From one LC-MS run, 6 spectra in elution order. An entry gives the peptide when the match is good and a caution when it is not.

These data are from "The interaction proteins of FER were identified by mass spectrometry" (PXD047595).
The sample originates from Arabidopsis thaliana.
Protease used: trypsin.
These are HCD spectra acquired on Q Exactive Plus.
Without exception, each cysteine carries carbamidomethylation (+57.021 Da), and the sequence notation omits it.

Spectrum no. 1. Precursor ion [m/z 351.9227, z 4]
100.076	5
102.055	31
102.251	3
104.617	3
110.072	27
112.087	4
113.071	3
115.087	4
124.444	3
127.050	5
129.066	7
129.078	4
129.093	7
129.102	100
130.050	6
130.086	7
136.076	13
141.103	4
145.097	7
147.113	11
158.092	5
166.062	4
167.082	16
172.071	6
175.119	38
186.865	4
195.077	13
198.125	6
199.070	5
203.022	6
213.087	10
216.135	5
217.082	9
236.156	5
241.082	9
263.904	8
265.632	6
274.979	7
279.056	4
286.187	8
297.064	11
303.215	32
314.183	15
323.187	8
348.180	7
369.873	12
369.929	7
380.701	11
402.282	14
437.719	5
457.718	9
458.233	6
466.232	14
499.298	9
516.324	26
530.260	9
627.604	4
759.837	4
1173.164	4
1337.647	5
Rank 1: EESKGNDENVKR
Conf.: confident, 99%
What each peak is: 102.055 a1 | 112.087 imm(R-NH3) | 158.092 y1-NH3 | 175.119 y1 | 241.082 b2-H2O | 286.187 y2-NH3 | 303.215 y2 | 314.183 y5-H2O++ | 323.187 y5++ | 380.701 y6++ | 402.282 y3 | 437.719 y7++ | 457.718 y8-NH3++ | 466.232 y8++ | 499.298 y4-NH3 | 516.324 y4

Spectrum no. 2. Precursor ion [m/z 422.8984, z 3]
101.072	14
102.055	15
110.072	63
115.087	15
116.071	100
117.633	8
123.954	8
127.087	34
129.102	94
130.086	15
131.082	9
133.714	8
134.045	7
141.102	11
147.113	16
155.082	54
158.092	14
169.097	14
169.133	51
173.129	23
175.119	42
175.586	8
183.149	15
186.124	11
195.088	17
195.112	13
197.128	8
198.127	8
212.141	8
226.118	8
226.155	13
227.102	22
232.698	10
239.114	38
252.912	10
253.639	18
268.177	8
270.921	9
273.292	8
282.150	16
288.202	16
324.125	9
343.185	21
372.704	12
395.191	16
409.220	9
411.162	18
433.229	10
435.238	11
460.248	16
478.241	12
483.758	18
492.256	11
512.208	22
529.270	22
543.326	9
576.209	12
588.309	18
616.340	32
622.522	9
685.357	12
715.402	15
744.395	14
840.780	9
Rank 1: unknown

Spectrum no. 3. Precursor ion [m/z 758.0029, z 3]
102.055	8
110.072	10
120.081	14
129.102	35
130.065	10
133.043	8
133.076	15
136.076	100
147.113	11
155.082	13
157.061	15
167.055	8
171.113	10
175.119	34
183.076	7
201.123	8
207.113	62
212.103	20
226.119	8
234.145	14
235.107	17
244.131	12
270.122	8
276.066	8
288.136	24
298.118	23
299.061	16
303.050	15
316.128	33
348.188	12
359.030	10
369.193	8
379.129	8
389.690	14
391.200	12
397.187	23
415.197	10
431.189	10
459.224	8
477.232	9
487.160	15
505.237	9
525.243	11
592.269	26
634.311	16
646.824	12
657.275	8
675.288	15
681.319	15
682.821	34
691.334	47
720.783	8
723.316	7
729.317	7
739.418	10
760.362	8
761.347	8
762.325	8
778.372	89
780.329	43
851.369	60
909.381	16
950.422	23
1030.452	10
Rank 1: AYGSGKEDTPNCDVPGFENSK
Conf.: fairly confident, 90%
What each peak is: 102.055 imm(E) | 120.081 imm(F) | 129.102 y1-H2O | 133.043 imm(C(cam)) | 136.076 imm(Y) | 147.113 y1 | 207.113 a2 | 234.145 y2 | 235.107 b2 | 348.188 y3 | 389.690 y7++ | 431.189 internal PGFE | 459.224 y4-H2O | 477.232 y4 | 487.160 internal PNCD | 681.319 y6 | 760.362 y7-H2O | 761.347 y7-NH3 | 778.372 y7

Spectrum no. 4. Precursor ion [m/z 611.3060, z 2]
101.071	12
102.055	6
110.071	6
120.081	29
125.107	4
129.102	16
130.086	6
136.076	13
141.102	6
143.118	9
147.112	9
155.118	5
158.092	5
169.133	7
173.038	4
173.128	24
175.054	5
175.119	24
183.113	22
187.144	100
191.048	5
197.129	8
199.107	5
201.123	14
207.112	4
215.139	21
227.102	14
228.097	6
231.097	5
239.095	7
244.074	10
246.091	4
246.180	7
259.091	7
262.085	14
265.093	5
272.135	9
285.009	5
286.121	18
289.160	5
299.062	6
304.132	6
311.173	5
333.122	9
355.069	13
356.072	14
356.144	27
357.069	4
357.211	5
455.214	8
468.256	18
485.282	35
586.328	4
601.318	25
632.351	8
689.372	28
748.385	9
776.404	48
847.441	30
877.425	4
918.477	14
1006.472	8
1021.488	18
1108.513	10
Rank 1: not identified

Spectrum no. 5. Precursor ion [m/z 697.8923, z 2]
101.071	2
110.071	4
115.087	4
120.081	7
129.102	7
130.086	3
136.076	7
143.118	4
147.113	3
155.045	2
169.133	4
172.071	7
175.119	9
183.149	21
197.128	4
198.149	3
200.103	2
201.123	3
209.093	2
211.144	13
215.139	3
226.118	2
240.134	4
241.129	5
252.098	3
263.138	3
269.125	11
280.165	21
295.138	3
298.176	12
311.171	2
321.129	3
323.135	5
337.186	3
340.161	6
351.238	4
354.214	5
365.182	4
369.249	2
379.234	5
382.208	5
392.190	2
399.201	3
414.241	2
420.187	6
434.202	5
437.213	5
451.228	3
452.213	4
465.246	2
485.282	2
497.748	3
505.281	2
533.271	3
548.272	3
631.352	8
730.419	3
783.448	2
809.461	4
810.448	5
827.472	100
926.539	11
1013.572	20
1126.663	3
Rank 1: not identified

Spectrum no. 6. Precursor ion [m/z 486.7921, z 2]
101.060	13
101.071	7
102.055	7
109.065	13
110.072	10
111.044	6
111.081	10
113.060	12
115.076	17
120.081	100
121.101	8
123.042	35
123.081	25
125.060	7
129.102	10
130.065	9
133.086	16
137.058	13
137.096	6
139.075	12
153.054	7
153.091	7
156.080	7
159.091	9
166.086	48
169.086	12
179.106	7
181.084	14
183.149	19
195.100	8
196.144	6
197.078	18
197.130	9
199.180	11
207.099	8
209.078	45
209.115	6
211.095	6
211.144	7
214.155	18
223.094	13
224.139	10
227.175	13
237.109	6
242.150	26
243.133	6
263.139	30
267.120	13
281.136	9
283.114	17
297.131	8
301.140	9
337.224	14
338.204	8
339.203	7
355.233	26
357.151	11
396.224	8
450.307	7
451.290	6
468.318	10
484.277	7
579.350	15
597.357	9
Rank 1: none found